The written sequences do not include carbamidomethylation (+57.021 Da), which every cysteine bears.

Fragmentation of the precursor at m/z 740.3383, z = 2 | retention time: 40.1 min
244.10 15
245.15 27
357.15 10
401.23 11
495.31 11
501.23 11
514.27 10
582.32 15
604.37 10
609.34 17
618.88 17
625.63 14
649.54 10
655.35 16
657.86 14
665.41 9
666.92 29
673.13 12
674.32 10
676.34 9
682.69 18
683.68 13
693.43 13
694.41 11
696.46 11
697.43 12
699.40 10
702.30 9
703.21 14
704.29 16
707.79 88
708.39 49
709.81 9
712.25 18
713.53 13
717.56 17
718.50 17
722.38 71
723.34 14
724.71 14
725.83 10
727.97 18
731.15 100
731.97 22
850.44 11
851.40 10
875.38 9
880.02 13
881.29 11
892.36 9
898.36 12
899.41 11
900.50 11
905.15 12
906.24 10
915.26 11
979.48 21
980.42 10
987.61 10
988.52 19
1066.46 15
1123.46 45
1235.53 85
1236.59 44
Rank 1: DQLGSSFYSHLPE
How sure: 0.99
Precursor mass error: -3.9 ppm | Matched intensity: 36% | Backbone bonds with an ion: 8 of 12 | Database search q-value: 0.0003 | Observed mass: 1478.662 Da | Order taken from the database: D1-Q2, F7-Y8, H10-L11, P12-E13
Ion assignments:
- 244.10: b2
- 245.15: y2
- 357.15: b3
- 495.31: y4
- 501.23: b5
- 582.32: y5
- 731.15: prec-H2O 2+
- 881.29: b8-NH3
- 892.36: y7
- 898.36: b8
- 979.48: y8
- 980.42: y8 isotope
- 1066.46: y9
- 1123.46: y10
- 1235.53: b11
- 1236.59: y11

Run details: Recorded for this sample: run type: standard; material: synthetic tryptic peptide pool. Instrument: Orbitrap Fusion ETD; fragmentation: CID. The fragment scans are low resolution (about ±0.5 m/z). Material: synthetic peptides.